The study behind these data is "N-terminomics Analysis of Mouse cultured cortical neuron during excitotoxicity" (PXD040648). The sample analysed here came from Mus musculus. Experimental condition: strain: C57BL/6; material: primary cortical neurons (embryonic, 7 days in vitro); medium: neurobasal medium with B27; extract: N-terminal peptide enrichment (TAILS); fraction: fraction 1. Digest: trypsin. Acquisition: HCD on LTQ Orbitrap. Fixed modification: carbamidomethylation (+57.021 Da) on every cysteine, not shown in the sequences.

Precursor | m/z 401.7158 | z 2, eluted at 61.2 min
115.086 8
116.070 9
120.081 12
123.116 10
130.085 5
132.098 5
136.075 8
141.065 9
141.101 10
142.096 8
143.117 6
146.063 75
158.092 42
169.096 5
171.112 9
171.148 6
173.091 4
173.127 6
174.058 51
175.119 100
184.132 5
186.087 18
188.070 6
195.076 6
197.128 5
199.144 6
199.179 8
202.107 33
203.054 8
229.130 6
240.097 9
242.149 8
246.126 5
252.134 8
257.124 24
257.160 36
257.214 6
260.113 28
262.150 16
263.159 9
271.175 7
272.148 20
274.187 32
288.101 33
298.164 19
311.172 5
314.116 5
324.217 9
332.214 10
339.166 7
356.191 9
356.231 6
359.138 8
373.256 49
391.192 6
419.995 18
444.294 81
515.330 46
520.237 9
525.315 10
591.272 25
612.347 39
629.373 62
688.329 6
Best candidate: [+42.0106]-MNAAVVR [99%]
PTMs: acetylation on the N-terminus | Calculated mass: 801.4167 Da | Precursor error: +0.4 ppm | Intensity explained: 64% | Species: Mus musculus | Residues whose order the peaks leave open: none
Explained peaks:
175.12,y1+
444.29,y4+
146.06,a1+
629.37,y6+
174.06,b1+
373.26,y3+
515.33,y5+
158.09,y1-NH3+
612.35,y6-NH3+
257.16,y2-NH3+
288.10,b2+
274.19,y2+
257.12,internal NAA
186.09,internal NA
356.19,internal NAAV
171.11,internal AV
242.15,internal AAV
359.14,b3+
171.15,internal VV-CO
199.14,internal VV
143.12,internal AV-CO
356.23,y3-NH3+